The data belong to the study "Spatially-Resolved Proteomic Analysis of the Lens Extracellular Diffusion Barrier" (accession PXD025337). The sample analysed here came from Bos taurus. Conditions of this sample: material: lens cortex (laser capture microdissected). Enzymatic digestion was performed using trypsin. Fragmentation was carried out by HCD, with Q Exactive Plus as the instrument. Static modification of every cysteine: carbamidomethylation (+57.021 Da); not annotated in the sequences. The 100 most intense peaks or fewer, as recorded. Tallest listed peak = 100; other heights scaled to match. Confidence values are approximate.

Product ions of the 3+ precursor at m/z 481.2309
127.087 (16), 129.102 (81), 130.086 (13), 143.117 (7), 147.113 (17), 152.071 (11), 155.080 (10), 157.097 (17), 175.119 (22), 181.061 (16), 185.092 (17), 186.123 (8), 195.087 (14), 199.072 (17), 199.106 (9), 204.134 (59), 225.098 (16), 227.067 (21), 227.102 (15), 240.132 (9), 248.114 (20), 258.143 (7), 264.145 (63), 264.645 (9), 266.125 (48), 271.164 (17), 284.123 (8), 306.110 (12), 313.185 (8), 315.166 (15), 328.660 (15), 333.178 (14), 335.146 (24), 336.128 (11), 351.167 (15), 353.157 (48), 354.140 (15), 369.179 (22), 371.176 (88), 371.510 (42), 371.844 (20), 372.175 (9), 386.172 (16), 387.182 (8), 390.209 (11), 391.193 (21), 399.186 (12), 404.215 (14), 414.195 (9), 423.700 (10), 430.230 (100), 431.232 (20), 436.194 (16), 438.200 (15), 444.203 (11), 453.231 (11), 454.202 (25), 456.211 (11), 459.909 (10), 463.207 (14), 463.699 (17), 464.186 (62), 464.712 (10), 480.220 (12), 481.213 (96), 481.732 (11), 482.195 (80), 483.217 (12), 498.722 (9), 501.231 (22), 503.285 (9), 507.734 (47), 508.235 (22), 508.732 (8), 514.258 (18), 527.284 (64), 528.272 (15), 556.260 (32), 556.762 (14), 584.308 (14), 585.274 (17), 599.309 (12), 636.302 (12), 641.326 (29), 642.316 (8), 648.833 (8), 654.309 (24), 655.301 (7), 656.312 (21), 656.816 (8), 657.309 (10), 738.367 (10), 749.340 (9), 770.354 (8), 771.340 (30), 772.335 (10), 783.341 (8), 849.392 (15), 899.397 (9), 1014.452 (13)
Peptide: EDGLKEEGGPPEGK - confident
Mods: none | Elemental formula: C60H96N16O25 | Intensity explained: 28% | Backbone bonds with an ion: 9 of 13 | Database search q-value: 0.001 | Protein: Filensin (BFSP1, Q06002) | Measured neutral mass: 1440.671 Da | Order taken from the database: E1-D2, G3-L4, K5-E7
Fragment ions: 147.113 y1 | 204.134 y2 | 333.178 y3 | 430.230 y4 | 527.284 y5 | 264.145 y5++ | 584.308 y6 | 641.326 y7 | 514.258 y10++ | 599.309 y12++ | 129.102 y1-H2O | 130.086 y1-NH3 | 186.123 y2-H2O | 315.166 y3-H2O | 227.067 b2-H2O | 654.309 b6-H2O | 655.301 b6-NH3 | 284.123 int(PEG) | 264.645 y5++ M+1 | 431.232 y4 M+1